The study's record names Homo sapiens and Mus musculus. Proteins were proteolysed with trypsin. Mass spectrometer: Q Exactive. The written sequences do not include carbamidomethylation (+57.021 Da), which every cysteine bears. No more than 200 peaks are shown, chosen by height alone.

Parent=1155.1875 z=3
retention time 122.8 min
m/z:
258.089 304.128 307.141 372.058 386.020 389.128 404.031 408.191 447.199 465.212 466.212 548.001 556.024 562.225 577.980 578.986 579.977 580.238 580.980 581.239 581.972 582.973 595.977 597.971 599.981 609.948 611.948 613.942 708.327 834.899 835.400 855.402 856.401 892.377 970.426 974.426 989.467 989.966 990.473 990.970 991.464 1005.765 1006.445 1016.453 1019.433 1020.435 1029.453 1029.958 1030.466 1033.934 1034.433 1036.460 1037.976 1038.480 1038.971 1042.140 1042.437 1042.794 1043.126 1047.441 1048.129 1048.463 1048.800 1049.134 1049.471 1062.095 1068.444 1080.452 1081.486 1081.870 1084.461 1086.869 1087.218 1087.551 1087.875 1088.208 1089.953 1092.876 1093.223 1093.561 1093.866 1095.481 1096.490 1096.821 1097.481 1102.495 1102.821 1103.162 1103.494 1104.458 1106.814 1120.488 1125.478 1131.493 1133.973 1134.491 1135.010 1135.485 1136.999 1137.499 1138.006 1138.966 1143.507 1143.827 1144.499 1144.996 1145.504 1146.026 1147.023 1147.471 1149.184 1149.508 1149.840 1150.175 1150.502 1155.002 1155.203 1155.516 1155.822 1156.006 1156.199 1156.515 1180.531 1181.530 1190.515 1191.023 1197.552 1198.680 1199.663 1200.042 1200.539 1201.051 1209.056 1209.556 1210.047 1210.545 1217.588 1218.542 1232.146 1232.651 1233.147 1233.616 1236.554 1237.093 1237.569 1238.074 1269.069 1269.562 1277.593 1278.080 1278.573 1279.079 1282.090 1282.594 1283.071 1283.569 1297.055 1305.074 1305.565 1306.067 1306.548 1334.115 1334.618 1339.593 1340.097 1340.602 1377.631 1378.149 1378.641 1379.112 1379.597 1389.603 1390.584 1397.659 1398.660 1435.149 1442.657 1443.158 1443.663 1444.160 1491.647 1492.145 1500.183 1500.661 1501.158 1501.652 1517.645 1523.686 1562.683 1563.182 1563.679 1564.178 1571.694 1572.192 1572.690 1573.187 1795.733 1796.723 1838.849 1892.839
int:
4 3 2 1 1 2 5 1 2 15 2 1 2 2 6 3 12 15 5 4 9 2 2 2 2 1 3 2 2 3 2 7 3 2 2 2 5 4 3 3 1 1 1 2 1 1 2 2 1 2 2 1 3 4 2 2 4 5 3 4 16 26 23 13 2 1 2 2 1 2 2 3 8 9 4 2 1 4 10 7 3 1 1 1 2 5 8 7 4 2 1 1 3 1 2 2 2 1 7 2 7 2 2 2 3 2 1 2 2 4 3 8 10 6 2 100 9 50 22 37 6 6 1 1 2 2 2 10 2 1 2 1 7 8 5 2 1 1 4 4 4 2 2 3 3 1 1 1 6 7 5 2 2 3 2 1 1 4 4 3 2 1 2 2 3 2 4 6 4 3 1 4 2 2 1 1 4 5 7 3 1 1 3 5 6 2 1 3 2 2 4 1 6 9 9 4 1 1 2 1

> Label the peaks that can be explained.
307.14: y2 +CK
408.19: y3 +T
465.21: y4 +G
580.24: y5 +N[+0.9840]
708.33: y6 +K
855.40: y7 +F
970.43: y8 +D
1084.46: y9 +N
1197.55: y10 +I
1397.66: y12 +SI
834.90: y14(2+) +RD
1037.98: y17(2+) +QYD
1095.48: y18(2+) +D
1180.53: y20(2+) +GI
1209.06: y21(2+) +G
1277.59: y22(2+) +H
1334.12: y23(2+) +L
1377.63: y24(2+) +S
1571.69: y27(2+) +PCM
1048.13: y27(3+)
1102.50: y28(3+) +Y
1131.49: y29(3+) +S
1047.44: b9
1104.46: b10 +G
1389.60: b13 +GID
1517.65: b14 +Q
1795.73: b16 +YD
1033.93: b18(2+) +RD
1133.97: b20(2+) +SI
1190.52: b21(2+) +I
1305.07: b23(2+) +ND
1442.66: b25(2+) +FK
1500.18: b26(2+) +N[+0.9840]
447.20: y4-H2O
562.23: y5-H2O
1029.45: y17-NH3(2+)
1143.51: y19-NH3(2+)
1200.04: y21-H2O(2+)
1269.07: y22-NH3(2+)
1562.68: y27-H2O(2+)
304.13: b3-H2O
892.38: b8-H2O
1068.44: b19-H2O(2+)
1125.48: b20-NH3(2+)
1491.65: b26-NH3(2+)
1149.18: precursor-H2O(3+)
1149.51: precursor-NH3(3+)
389.13: internal PCM
466.21: y4 iso1
581.24: y5 iso1
835.40: y14(2+) iso1
856.40: y7 iso1
1029.96: y17-NH3(2+) iso1
1030.47: y17-NH3(2+) iso2
1034.43: b18(2+) iso1
1038.48: y17(2+) iso1
1048.46: y27(3+) iso1
1048.80: y27(3+) iso2
1049.13: y27(3+) iso3
1102.82: y28(3+) iso1
1103.16: y28(3+) iso2
1103.49: y28(3+) iso3
1149.84: precursor-NH3(3+) iso1
1150.18: precursor-NH3(3+) iso2
1150.50: precursor-NH3(3+) iso3
1191.02: b21(2+) iso1
1200.54: y21-H2O(2+) iso1
1201.05: y21-H2O(2+) iso2
1209.56: y21(2+) iso1
1269.56: y22-NH3(2+) iso1
1305.57: b23(2+) iso1
1306.07: b23(2+) iso2
1334.62: y23(2+) iso1
1398.66: y12 iso1
1443.16: b25(2+) iso1
1443.66: b25(2+) iso2
1444.16: b25(2+) iso3
1492.15: b26-NH3(2+) iso1
1563.18: y27-H2O(2+) iso1
1563.68: y27-H2O(2+) iso2
1564.18: y27-H2O(2+) iso3
1572.19: y27(2+) iso1
1572.69: y27(2+) iso2
1573.19: y27(2+) iso3
1796.72: b16 iso1

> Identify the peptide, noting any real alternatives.
  ASYPCMSLHGGIDQYDRDSIINDFKN[+0.9840]GTCK (0.99)